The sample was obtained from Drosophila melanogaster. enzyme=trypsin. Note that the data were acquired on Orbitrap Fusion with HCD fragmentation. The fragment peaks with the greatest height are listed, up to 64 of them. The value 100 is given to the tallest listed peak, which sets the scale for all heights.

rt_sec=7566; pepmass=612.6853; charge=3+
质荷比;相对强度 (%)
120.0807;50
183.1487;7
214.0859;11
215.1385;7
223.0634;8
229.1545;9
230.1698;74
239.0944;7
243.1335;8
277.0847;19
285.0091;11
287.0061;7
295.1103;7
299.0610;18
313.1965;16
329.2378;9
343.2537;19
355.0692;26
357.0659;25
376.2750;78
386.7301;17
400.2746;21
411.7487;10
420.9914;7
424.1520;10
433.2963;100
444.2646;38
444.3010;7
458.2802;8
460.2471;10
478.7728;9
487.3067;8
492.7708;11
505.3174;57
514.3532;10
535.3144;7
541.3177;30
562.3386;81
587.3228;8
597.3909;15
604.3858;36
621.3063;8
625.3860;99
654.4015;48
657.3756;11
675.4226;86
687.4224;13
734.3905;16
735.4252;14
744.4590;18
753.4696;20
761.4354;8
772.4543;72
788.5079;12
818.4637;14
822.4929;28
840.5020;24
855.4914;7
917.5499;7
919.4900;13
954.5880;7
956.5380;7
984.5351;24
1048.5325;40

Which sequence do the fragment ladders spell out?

The precursor at m/z 612.6853, charge 3+, has a neutral mass of 1835.034 Da.

y ladder (C-terminus first), start = water + proton (19.018):
y1 376.2750: +357.2572 = K(+229.16)
y2 433.2963: +57.0213 = G
y3 562.3386: +129.0423 = E
y4 675.4226: +113.0840 = L/I
y5 788.5079: +113.0853 = L/I
y6 917.5499: +129.0420 = E
Gap from the last y ion to MH+: 918.49 = an open gap

b ladder, read from the N-terminal end, beginning with a proton (1.007):
b1 343.2537: +342.2464 = L/I with the terminal +229.16
b2 400.2746: +57.0209 = G
b4 625.3860: +225.1114 = possibly P + Q
b5 772.4543: +147.0683 = F
b6 919.4900: +147.0357 = M(+15.99)
b7 1048.5325: +129.0425 = E

Sequence with mass gaps: (+229.16)-LG[225.1114]FM(+15.99)ELLEGK(+229.16). L = Leu or Ile.

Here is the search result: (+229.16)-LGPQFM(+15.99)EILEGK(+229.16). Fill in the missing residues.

PQ accounts for the 225.1114 gap (calc. 225.111).
Calculated mass 1835.027 Da; observed 1835.034 Da.

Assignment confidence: 99%
Peak annotations: y2 433.2963, b4 625.3860, y4 675.4226, y3 562.3386, y1 376.2750, cleaved tag 230.1698, b5 772.4543, immonium F 120.0807, b7 1048.5325, b7-64 984.5351, b2 400.2746, b1 343.2537, M(+15.99)E internal 277.0847, a5 744.4590, a4 597.3909, b6 919.4900, y5 788.5079, FM(+15.99)E internal 424.1520, EI internal 243.1335, FM(+15.99) internal 295.1103, y6 917.5499, b6-64 855.4914, EI-28 internal 215.1385
Looks chimeric with: (+229.16)-VDPLVSLMM(+15.99)VEK(+229.16) [z=3] - b2 444.2646, y2 505.3174, b3 541.3177, y3 604.3858, b4 654.4015, b5 753.4696, b6 840.5020